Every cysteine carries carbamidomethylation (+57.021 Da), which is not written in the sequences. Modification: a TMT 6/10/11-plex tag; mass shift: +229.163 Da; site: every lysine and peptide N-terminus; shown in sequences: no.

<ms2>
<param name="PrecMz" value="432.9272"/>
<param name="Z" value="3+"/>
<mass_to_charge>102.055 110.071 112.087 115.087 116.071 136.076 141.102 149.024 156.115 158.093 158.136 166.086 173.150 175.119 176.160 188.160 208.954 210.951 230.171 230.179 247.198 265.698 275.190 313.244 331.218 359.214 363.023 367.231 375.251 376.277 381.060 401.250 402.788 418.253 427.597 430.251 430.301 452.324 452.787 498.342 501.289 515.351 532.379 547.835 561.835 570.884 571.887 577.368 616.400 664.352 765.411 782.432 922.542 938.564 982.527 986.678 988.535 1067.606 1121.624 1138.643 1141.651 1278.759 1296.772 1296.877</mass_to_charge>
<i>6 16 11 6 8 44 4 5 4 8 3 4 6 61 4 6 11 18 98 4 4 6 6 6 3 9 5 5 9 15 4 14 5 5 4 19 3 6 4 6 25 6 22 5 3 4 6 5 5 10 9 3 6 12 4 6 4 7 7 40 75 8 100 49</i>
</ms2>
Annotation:
ion	m/z
Imm-E	102.055
Imm-R-NH3	112.087
Imm-Y	136.076
y1-NH3	158.093
y1	175.119
tag ion	230.171
a1	331.218
b1	359.214
b2	430.251
b3	501.289
y2-NH3	515.351
y2	532.379
b6++	561.835
y3-NH3	616.400
b4	664.352
y6	938.564
precursor	1296.772
Best candidate: EAAYTKR
Posterior probability: 0.99
Mods: only the fixed ones
Error: -0.4 ppm
Share of listed intensity explained: 50%
Cleavages seen: 6 of 6
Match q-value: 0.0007
Protein: Thymidine kinase, cytosolic (TK1, P04183)
Organism: Homo sapiens
Residues the ladder does not order: none

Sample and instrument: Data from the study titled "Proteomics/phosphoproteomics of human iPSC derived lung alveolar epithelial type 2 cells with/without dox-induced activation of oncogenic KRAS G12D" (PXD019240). Origin (species): Homo sapiens. Sample details: strain: iPSC line with NKX2-1 GFP and SFTPC tdTomato reporters; material: iPSC-derived alveolar epithelial type 2 cells; genotype: doxycycline-inducible KRAS G12D in AAVS1; extract: whole proteome; tmt mix: doxycycline vs vehicle. Protein cleavage by trypsin. Data were collected on Q Exactive HF-X. Fragment peaks have been charge-reduced to 1+ wherever their charge could be determined.